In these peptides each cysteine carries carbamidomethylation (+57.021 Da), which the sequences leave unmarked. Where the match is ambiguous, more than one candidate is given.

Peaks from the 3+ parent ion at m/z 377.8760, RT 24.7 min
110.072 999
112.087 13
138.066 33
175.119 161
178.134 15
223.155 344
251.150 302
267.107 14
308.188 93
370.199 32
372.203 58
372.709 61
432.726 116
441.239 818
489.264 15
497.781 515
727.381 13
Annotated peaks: 175.12 = y1 | 308.19 = y5++ | 372.71 = y6++ | 441.24 = y7++ | 497.78 = y8++ | 251.15 = b2 | 727.38 = y6-NH3 | 432.73 = y7-NH3++ | 489.26 = y8-NH3++ | 370.20 = b3-H2O | 223.16 = a2 | 372.20 = parent-NH3+++ | 267.11 = HE internal | 110.07 = imm. H | 112.09 = imm. R-NH3
Peptide matches:
  HLHEQGVRR (high)
Molecular formula: C47H78N20O13
Monoisotopic mass: 1130.6057 Da
Share of listed intensity explained: 99%
Backbone bonds with an ion: 5 of 8
Taxon: Pseudomonas putida

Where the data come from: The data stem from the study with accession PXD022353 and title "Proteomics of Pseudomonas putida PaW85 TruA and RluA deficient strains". Sample: Pseudomonas putida KT2440. Experimental condition: strain: PaW85 (KT2440 isogenic); material: whole cells; genotype: rluA deletion; medium: M9 glucose + casamino acids; time: mid-log phase. Enzyme used for proteolysis: trypsin. Data acquired on LTQ Orbitrap XL.